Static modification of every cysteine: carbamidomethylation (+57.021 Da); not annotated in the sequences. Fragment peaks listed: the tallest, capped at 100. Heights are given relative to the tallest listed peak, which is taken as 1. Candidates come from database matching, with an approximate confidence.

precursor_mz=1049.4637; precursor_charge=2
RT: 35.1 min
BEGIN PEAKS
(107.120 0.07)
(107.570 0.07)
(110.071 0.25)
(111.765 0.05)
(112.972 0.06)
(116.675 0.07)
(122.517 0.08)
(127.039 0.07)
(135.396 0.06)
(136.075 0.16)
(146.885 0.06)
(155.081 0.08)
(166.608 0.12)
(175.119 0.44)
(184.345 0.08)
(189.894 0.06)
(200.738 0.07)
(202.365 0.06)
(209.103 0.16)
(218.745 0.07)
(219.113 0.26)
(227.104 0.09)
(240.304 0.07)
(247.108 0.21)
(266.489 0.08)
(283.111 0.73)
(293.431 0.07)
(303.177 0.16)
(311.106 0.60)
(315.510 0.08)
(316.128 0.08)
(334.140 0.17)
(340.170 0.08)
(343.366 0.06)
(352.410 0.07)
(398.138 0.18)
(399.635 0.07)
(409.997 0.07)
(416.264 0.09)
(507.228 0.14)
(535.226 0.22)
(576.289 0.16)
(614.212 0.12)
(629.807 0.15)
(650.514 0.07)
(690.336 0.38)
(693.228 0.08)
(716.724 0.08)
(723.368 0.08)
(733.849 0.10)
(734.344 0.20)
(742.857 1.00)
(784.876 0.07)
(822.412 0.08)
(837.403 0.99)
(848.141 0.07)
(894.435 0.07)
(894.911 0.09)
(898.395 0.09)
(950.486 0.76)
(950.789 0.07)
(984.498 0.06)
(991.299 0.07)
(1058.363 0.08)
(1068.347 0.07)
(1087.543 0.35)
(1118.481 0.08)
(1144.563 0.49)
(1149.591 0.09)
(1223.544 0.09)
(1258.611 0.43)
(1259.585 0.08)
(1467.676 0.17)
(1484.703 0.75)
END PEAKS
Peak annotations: Imm-H = 110.071; Imm-Y = 136.075; y1+ = 175.119; int(PE) = 227.104; b2-CH4SO+ = 247.108; a2+ = 283.111; y2+ = 303.177; b2+ = 311.106; b3-CH4SO+ = 334.140; b3+ = 398.138; y3+ = 416.264; int(PENGH) = 535.226; y4+ = 576.289; b5+ = 614.212; y10++ = 629.807; y5+ = 690.336; y12-H2O++ = 733.849; y12-NH3++ = 734.344; y12++ = 742.857; y6+ = 837.403; y7+ = 950.486; y8+ = 1087.543; y9+ = 1144.563; y10+ = 1258.611; y12-NH3+ = 1467.676; y12+ = 1484.703
Suggested sequence: M[+15.9949]YSTDPENGHIFNCIQR (99%)
Mods: oxidation on M1
Chemical formula: C88H132N26O30S2
Backbone bonds with an ion: 13 of 16
Precursor neutral mass: 2096.913 Da
Order not shown by the fragments: M1-Y2, T4-D5, P6-E7

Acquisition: The analysed material came from Homo sapiens. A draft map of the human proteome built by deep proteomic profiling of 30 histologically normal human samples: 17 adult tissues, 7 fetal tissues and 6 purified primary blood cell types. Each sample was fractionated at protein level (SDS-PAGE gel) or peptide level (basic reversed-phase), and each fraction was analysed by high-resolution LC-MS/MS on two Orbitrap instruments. Experimental condition: clinical group: histologically normal; time: adult; material: lung; extract: basic reversed-phase peptide fractionation; method: basic reversed-phase fractionation, LTQ Orbitrap Velos; fraction: 24. Note that fragmentation was by HCD.